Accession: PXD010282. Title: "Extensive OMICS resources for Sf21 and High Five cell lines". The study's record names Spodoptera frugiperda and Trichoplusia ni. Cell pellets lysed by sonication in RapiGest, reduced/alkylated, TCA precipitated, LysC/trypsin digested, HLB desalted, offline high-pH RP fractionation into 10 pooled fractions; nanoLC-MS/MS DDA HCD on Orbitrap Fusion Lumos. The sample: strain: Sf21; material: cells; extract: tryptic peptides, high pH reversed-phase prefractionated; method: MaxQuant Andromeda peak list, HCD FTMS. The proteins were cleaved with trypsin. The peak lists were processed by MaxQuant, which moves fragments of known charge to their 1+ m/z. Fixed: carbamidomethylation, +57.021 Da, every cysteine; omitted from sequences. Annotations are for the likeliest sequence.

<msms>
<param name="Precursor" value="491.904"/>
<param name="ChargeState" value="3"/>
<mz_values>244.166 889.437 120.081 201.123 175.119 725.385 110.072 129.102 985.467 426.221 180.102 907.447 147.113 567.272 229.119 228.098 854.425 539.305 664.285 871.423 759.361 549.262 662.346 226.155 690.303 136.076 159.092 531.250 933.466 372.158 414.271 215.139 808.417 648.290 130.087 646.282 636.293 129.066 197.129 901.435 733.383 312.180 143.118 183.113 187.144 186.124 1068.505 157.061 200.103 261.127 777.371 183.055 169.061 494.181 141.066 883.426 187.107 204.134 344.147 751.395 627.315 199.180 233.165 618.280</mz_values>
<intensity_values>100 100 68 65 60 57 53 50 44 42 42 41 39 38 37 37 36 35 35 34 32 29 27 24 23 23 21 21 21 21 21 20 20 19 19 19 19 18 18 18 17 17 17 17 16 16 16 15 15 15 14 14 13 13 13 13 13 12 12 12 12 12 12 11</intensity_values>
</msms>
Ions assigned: 175.119 (y1+); 312.180 (y2+); 426.221 (y3+); 539.305 (y4+); 725.385 (y5+); 854.425 (y6+); 985.467 (y7+); 229.119 (b2+); 1068.505 (y8-CH4SO+); 201.123 (a2+); 110.072 (immonium H); 159.092 (immonium W)
Likeliest peptide: VELM[Oxidation]MEWLNHR
Conf.: probable
Lower-ranked matches: none found
Modifications: oxidation on M4 | Elemental formula: C64H100N18O18S2 | Matched intensity: 27% | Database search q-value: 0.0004 | Observed mass: 1472.690 Da | Order not fixed by the main ion series: V1-E2, L3-M4